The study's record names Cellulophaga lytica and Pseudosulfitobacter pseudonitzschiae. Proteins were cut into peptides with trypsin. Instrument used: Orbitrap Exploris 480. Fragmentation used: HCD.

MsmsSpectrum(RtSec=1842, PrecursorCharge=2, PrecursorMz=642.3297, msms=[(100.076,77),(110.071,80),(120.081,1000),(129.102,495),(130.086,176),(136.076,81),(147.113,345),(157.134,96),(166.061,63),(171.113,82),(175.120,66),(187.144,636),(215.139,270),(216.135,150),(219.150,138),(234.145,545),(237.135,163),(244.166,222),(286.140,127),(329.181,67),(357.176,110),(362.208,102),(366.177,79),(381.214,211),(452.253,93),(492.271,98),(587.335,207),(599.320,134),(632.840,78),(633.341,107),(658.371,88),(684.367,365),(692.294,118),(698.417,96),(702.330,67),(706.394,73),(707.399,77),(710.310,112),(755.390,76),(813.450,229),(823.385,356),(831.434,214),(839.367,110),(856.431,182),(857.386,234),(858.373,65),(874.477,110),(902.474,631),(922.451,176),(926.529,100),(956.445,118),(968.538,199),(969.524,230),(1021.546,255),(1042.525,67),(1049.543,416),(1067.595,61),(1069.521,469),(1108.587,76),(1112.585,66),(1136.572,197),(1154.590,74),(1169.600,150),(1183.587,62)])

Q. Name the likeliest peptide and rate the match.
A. TIFVSSEFEPK
Conf.: almost certain, 99%

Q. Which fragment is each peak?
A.
147.11	y1+
244.17	y2+
823.39	y7+
922.45	y8+
1069.52	y9+
215.14	b2+
362.21	b3+
129.10	y1-H2O+
130.09	y1-NH3+
187.14	a2+
120.08	immonium F
Probably mixed in: ALDRLDFAFSK/2 at m/z 641.85, with y2+ 234.15, y3+ 381.21, y4+ 452.25, y5+ 599.32, b6+ 684.37, b7+ 831.43, b8+ 902.47, b9+ 1049.54, b10+ 1136.57